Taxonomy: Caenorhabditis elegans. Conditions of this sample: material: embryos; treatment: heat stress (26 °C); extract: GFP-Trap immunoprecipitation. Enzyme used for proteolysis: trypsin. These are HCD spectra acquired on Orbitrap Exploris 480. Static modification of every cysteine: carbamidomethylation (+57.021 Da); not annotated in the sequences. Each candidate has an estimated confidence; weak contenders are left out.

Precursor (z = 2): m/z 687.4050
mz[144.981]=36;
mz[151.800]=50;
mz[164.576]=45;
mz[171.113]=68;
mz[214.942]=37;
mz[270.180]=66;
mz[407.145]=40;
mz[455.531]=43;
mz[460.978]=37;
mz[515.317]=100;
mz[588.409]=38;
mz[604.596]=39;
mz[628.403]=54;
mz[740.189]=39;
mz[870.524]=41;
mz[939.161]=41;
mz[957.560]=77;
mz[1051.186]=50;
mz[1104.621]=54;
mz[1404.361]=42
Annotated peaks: b_2 171.113, b_3 270.180, y_5 515.317, y_6 628.403, y_8 870.524, y_9 957.560, y_10 1104.621
Best candidate: VAVFSEILPLASK
Match confidence: firm
Close rivals: none in contention
Chemical formula: C65H108N14O18
Precursor mass error: -0.8 ppm
Matched intensity: 46%
Species: Caenorhabditis elegans
Observed mass: 1372.795 Da